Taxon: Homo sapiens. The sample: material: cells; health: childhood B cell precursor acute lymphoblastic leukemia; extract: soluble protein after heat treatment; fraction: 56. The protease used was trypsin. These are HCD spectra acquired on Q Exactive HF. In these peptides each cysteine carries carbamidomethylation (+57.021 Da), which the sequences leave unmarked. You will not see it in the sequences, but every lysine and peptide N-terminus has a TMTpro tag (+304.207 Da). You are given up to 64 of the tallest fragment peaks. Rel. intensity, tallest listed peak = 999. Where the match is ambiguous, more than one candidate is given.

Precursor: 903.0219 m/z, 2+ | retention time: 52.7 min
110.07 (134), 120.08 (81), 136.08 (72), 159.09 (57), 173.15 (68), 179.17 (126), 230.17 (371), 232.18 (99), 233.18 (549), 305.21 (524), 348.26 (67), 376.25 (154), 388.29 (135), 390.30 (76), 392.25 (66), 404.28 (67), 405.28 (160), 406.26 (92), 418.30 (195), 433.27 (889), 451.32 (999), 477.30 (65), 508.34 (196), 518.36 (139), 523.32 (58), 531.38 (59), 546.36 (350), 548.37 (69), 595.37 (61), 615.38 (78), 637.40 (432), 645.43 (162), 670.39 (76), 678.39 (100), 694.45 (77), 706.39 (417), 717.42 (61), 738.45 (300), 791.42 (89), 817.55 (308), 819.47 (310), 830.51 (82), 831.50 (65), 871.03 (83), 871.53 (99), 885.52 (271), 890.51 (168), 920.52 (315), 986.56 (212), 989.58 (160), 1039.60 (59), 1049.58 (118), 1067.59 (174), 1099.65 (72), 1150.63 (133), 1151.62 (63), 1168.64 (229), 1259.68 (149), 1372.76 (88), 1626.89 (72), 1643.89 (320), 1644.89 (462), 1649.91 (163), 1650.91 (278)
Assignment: QICLTFTWK
Estimated confidence: 0.99
Lower-ranked matches: none
Modified residues: only the fixed ones
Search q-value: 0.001
Protein: Programmed cell death 6-interacting protein (PDCD6IP, Q8WUM4)
Neutral mass: 1804.029 Da
Residues whose order the peaks leave open: none
Peak assignments:
  120.08 immonium F
  159.09 immonium W
  305.21 cleaved tag
  405.28 a1+
  433.27 b1+
  451.32 y1+
  518.36 a2+
  546.36 b2+
  637.40 y2+
  678.39 a3+
  706.39 b3+
  738.45 y3+
  819.47 b4+
  885.52 y4+
  920.52 b5+
  986.56 y5+
  1039.60 a6+
  1049.58 b6-H2O+
  1067.59 b6+
  1099.65 y6+
  1150.63 b7-H2O+
  1151.62 b7-NH3+
  1168.64 b7+
  1259.68 y7+
  1372.76 y8+